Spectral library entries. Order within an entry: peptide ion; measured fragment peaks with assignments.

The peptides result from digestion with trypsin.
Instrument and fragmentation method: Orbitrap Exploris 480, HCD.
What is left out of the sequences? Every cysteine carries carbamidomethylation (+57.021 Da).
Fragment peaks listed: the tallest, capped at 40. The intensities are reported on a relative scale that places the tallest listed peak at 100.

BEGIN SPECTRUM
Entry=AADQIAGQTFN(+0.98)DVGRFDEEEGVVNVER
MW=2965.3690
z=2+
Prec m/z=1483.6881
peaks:
164.914,100%
924.937,85% "y16^2"
164.859,82%
1475.189,77% "precursor-NH3^2"
1355.147,69% "y24^2"
1848.877,51% "y16"
1159.559,42% "y10"
1733.853,41% "y15"
1118.507,36% "b11"
1474.690,34% "precursor-H2O^2"
175.119,31% "y1"
1849.856,28%
867.422,26% "y15^2"
1346.632,26% "y24-NH3^2"
1233.531,25% "b12"
164.970,25%
1734.819,24%
772.429,24% "y7"
1807.826,22% "b17"
1808.805,18%
982.453,15% "y17^2"
1500.588,14%
164.895,13%
1015.509,13%
856.408,13% "b9"
1461.685,12%
1478.004,12%
164.839,11%
755.369,11% "b8"
901.475,11% "y8"
1466.680,10%
1030.512,9% "y9"
1477.630,9%
570.289,9% "b6"
1501.620,9%
1412.659,8% "y25^2"
1477.290,8%
1471.633,8%
1478.705,7%
1199.542,7%
END SPECTRUM
Assignment confidence: 99%